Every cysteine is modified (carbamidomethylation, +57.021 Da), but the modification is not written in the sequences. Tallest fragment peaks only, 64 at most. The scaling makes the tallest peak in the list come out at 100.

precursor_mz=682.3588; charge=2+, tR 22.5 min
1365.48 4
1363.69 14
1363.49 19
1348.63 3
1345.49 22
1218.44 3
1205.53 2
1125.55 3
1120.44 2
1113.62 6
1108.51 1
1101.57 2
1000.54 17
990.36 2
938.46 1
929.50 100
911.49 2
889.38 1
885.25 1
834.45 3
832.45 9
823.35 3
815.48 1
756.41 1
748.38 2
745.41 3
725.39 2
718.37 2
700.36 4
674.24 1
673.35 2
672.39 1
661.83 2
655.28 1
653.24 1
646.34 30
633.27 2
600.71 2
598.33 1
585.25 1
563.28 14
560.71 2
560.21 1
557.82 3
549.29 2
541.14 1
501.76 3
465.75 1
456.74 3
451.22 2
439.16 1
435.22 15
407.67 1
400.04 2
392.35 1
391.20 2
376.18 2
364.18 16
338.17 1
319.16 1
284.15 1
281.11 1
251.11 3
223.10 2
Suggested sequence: SYLAPSVPSSTVR
Match probability: 99%
Mods: none
Elemental formula: C60H98N16O20
Theoretical neutral mass: 1362.7143 Da
Explained intensity: 59%
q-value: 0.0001
Source protein: Protein kinase domain-containing protein (PDIGIT_LOCUS15673, A0A9W4UU97)
Observed mass: 1362.703 Da
Stretches of unproven order: S1-Y2, S9-R13
Peak labels: 223.10 is a2; 364.18 is b3; 435.22 is b4; 456.74 is y9-NH3 2+; 549.29 is y5; 646.34 is y6; 673.35 is parent-H2O 2+; 700.36 is b7-H2O; 718.37 is b7; 745.41 is y7; 832.45 is y8; 911.49 is y9-H2O; 929.50 is y9; 1000.54 is y10; 1113.62 is y11

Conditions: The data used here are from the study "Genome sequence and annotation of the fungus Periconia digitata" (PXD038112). The material is from Periconia digitata. The sample: strain: Y3 (CNCM I-4278); material: mycelium. Proteins were proteolysed with trypsin. Recorded on timsTOF Pro.